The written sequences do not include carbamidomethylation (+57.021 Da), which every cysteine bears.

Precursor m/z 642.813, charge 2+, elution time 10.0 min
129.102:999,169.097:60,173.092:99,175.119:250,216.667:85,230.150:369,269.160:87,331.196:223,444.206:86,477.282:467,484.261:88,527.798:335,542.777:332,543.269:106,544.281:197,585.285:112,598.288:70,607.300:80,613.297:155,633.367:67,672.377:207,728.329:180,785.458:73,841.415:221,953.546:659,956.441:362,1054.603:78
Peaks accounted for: 173.092 is a2 | 175.119 is y1 | 444.206 is b4 | 484.261 is y4 | 542.777 is y9^2+ | 598.288 is y10-H2O^2+ | 607.300 is y10^2+ | 613.297 is y5 | 728.329 is y6 | 841.415 is y7 | 956.441 is y8
First choice: AEKDLDEATHR, secure
Elemental formula: C52H85N17O21; Share of listed intensity explained: 32%; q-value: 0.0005
Likely interfering peptide: TKTPALKGSPQR [z=2] - 230.150 is b2 | 331.196 is b3 | 544.281 is y5 | 672.377 is y6 | 785.458 is y7 | 953.546 is y9 | 1054.603 is y10

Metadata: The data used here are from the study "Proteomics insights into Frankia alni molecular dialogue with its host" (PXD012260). Taxon: Frankia alni ACN14a. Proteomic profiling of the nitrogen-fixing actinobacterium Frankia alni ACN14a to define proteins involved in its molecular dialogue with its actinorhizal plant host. The sample: strain: ACN14a. The digesting enzyme was trypsin. The spectra were recorded on Q Exactive.